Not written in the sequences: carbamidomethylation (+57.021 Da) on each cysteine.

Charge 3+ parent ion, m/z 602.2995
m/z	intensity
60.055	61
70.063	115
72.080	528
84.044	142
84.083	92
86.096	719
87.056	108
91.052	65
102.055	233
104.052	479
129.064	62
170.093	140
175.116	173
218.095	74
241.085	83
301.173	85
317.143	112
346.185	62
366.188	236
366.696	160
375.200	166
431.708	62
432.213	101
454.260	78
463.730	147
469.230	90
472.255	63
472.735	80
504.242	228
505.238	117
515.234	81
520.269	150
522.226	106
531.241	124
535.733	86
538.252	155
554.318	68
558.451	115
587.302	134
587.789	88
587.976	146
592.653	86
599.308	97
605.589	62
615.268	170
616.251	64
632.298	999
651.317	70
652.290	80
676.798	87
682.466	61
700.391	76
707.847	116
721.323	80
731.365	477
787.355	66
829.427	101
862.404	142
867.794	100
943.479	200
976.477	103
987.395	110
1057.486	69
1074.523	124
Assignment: LSKEEIENMVQEAER
Posterior probability: 0.99
Chemical formula: C74H125N21O29S; Calculated mass: 1803.8673 Da; Error: +5.2 ppm; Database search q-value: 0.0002; Measured neutral mass: 1803.877 Da; Stretches of unproven order: L1-E5, A13-E14
Fragment ions: [(175.116, "y1"), (375.200, "y3"), (504.242, "y4"), (632.298, "y5"), (731.365, "y6"), (366.188, "y6^2+"), (862.404, "y7"), (431.708, "y7^2+"), (587.302, "b5"), (700.391, "b6"), (829.427, "b7"), (943.479, "b8"), (1074.523, "b9"), (651.317, "b11^2+"), (615.268, "y5-NH3"), (463.730, "b8-NH3^2+"), (1057.486, "b9-NH3"), (72.080, "imm V"), (84.044, "imm E-H2O"), (86.096, "imm L/I"), (87.056, "imm N"), (102.055, "imm E"), (104.052, "imm M")]

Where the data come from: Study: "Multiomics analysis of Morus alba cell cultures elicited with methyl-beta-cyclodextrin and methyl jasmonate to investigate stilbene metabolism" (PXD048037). The sample originates from Morus alba. Sample conditions: material: suspension culture cells; extract: total protein, phenol extraction, tryptic digest; time: 72 h. Digestion enzyme: trypsin. Fragmentation was carried out by CID, with 6550 iFunnel Q-TOF LC/MS as the instrument.